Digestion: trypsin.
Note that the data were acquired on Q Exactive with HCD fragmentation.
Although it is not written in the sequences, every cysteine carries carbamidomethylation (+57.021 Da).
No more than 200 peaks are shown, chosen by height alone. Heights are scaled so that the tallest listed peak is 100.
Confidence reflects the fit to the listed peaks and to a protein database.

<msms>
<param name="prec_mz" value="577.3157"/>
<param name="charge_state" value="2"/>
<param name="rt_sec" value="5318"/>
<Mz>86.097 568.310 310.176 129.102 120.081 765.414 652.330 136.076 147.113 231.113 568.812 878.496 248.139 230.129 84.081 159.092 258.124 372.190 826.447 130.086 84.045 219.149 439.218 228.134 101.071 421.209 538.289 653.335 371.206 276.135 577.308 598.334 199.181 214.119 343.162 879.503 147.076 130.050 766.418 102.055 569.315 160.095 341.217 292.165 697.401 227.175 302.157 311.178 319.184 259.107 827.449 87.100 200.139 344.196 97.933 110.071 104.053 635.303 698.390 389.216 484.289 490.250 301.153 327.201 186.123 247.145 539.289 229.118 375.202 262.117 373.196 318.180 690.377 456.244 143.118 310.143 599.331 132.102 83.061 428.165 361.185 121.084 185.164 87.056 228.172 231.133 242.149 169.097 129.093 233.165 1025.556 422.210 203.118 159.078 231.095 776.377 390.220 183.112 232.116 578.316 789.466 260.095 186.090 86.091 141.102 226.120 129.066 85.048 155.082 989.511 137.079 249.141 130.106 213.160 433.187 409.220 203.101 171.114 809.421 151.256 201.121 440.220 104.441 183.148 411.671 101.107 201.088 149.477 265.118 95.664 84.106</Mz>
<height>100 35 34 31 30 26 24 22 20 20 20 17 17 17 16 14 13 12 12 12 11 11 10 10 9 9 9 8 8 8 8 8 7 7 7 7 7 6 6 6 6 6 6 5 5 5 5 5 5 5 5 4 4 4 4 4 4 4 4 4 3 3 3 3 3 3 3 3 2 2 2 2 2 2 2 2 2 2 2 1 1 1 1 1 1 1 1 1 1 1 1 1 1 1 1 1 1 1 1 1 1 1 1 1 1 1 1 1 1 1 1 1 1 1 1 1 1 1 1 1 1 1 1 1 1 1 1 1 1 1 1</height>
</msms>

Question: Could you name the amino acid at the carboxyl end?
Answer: That is lysine (K).

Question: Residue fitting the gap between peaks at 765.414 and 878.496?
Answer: Here the gap is 113.082, a match for leucine or isoleucine (L/I) with its residue mass of 113.084.

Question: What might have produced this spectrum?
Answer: QFLLNVEYK, probability 99%

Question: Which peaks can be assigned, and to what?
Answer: {"84.045": "immonium E-18", "84.081": "immonium K-17", "85.048": "immonium E-18 isotope", "86.097": "immonium L/I", "87.056": "immonium N", "87.100": "immonium L/I isotope", "101.071": "a1", "101.107": "immonium K", "102.055": "immonium E", "120.081": "immonium F", "121.084": "immonium F isotope", "129.102": "y1-18", "130.086": "y1-17", "130.106": "y1-18 isotope", "136.076": "immonium Y", "137.079": "immonium Y isotope", "147.113": "y1", "186.123": "internal-NV-28", "199.181": "internal-LL-28", "200.139": "internal-LN-28", "201.121": "internal-VE-28", "214.119": "internal-NV", "227.175": "internal-LL", "228.134": "internal-LN", "229.118": "internal-VE", "248.139": "a2", "249.141": "a2 isotope", "258.124": "b2-18", "259.107": "b2-17", "276.135": "b2", "292.165": "y2-18", "310.176": "y2", "311.178": "y2 isotope", "327.201": "internal-LNV", "341.217": "internal-LLN", "343.162": "internal-NVE", "371.206": "b3-18", "372.190": "b3-17", "373.196": "b3-17 isotope", "389.216": "b3", "390.220": "b3 isotope", "421.209": "y3-18", "422.210": "y3-18 isotope", "439.218": "y3", "440.220": "y3 isotope", "456.244": "internal-LNVE", "484.289": "b4-18", "538.289": "y4", "539.289": "y4 isotope", "568.310": "parent-18^2+", "568.812": "parent-18^2+ isotope", "569.315": "parent-18^2+ 2nd isotope", "598.334": "b5-18", "635.303": "y5-17", "652.330": "y5", "653.335": "y5 isotope", "697.401": "b6-18", "698.390": "b6-17", "765.414": "y6", "766.418": "y6 isotope", "826.447": "b7-18", "827.449": "b7-18 isotope", "878.496": "y7", "879.503": "y7 isotope", "989.511": "b8-18", "1025.556": "y8"}